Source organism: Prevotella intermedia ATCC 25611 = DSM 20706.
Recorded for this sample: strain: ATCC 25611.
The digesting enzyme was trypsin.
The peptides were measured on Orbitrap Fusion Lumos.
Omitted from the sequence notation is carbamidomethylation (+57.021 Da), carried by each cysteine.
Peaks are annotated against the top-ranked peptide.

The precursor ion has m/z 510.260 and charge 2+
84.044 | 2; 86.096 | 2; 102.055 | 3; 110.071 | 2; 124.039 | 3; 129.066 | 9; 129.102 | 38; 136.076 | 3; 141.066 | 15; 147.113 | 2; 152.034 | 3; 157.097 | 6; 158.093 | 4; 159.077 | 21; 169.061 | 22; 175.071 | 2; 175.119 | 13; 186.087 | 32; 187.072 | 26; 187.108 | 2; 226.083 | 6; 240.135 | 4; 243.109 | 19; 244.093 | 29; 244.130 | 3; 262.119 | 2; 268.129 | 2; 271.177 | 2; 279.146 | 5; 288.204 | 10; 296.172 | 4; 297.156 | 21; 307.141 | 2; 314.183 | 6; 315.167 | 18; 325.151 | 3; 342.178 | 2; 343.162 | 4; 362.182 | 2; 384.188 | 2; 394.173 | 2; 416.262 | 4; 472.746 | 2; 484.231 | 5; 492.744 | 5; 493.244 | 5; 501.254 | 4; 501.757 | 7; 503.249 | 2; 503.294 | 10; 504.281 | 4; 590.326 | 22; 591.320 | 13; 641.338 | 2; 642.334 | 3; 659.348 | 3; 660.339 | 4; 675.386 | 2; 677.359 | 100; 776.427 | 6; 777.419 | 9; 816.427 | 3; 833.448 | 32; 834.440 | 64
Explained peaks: 677.359 -> y6 | 129.102 -> int(GV-CO) | 833.448 -> y8 | 244.093 -> b3 | 187.072 -> b2 | 590.326 -> y5 | 169.061 -> b2-H2O | 159.077 -> a2 | 315.167 -> a4 | 175.119 -> y1 | 288.204 -> y2 | 503.294 -> y4 | 226.083 -> b3-H2O | 776.427 -> y7 | 157.097 -> int(GV) | 501.254 -> precursor-H2O^2 | 343.162 -> b4 | 158.093 -> y1-NH3 | 416.262 -> y3 | 659.348 -> y6-H2O | 244.130 -> int(GVS) | 325.151 -> b4-H2O | 816.427 -> y8-NH3 | 271.177 -> y2-NH3 | 175.071 -> int(SS) | 84.044 -> Imm-Q-NH3 | 86.096 -> Imm-L/I | 472.746 -> y9-H2O^2 | 187.108 -> int(VS)
Proposed sequence: GQ(+0.98)GVSSSQIR (good, 85%); or something unlisted (speculative, 15%)
Modifications: deamidation on Q2
Monoisotopic mass: 1018.5043 Da
Order taken from the database: G1-Q2